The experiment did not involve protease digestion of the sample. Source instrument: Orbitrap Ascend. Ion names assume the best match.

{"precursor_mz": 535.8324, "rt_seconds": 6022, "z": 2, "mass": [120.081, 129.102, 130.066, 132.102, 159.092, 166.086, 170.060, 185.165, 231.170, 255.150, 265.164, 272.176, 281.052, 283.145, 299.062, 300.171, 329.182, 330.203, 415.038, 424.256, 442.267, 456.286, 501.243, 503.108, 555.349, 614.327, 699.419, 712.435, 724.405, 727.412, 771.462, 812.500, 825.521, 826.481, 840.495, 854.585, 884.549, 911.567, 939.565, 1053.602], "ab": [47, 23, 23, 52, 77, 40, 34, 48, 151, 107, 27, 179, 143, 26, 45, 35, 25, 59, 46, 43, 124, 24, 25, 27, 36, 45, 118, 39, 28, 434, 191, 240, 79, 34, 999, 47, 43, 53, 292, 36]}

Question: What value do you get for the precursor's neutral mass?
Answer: M = (m/z − 1.00728) × 2 = 1069.650 Da.

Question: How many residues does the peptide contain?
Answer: Peptide length = 9 residues.

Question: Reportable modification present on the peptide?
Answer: Negative.

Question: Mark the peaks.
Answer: 132.102 (y1); 231.170 (y2); 501.243 (b4); 614.327 (b5); 699.419 (a6); 727.412 (b6); 812.500 (a7); 840.495 (b7); 854.585 (y7); 911.567 (a8); 939.565 (b8)

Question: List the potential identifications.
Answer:
1. SEQRLLIVL (prob. 99%)